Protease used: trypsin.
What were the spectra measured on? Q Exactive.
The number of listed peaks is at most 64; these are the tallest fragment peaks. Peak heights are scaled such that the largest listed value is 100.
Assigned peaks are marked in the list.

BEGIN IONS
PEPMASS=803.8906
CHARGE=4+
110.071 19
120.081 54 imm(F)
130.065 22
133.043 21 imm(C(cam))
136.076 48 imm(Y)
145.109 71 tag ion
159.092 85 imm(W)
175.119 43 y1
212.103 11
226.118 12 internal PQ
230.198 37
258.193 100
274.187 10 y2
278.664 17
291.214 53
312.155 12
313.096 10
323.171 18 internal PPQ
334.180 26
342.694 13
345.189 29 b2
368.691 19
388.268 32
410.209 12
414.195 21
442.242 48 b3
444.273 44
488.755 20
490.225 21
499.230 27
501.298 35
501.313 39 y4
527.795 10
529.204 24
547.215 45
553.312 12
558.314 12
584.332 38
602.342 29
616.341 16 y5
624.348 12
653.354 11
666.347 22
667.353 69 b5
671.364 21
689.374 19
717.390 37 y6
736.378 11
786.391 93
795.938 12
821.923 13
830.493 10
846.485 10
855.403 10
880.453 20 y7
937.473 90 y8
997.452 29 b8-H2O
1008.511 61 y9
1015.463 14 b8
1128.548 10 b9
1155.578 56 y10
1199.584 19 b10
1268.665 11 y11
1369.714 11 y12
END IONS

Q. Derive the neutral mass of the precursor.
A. A neutral mass of 3211.533 Da follows from (m/z − 1.00728) × 4.

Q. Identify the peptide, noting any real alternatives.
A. (+144.10)-AEPPQC(+57.02)TSLAWSADGQTLFAGYTDNLVR
How sure: very high

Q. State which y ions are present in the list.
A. y1, y2, y4, y5, y6, y7, y8, y9, y10, y11 and y12.